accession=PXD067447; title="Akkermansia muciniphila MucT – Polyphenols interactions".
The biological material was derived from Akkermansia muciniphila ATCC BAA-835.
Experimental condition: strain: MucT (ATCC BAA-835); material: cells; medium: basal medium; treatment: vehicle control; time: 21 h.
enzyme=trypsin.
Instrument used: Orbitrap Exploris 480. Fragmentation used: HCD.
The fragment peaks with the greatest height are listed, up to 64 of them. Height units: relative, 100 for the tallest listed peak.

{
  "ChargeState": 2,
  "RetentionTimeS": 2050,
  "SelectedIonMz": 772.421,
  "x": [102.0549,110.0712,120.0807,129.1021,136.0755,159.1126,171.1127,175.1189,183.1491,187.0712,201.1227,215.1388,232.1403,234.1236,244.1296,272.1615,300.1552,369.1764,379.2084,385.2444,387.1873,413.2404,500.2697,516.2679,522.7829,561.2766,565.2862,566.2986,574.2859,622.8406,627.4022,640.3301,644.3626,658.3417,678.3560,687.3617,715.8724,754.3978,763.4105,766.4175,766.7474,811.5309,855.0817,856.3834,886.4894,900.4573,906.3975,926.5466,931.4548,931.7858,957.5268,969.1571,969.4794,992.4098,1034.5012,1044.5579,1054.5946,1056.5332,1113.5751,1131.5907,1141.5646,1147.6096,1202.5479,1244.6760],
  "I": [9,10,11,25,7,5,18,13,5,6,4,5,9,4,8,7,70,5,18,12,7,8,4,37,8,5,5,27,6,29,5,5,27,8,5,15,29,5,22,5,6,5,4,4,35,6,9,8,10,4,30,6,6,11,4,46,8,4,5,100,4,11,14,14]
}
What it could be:
1. LGEISSALEKHFGR, 0.90
Modifications: none
Molecular formula: C68H110N20O21
Calculated mass: 1542.8154 Da
Matched intensity: 76%
Bond coverage: 12 of 13
Precursor neutral mass: 1542.827 Da
Residues the ladder does not order: L8-E9
Peak annotations:
1131.5907  y10
300.1552  b3
1044.5579  y9
516.2679  y4
886.4894  y7
957.5268  y8
715.8724  y13++
622.8406  y11++
644.3626  y5
566.2986  y10++
763.4105  parent-H2O++
171.1127  b2
379.2084  y3
687.3617  y12++
1244.6760  y11
175.1189  y1
385.2444  a4
120.0807  imm. F
1147.6096  b11-H2O
110.0712  imm. H
102.0549  imm. E
232.1403  y2
658.3417  b7
413.2404  b4
522.7829  y9++
272.1615  a3
387.1873  GEIS internal
187.0712  GE internal
640.3301  b7-H2O
678.3560  y12-H2O++
1113.5751  y10-H2O
201.1227  IS internal
500.2697  b5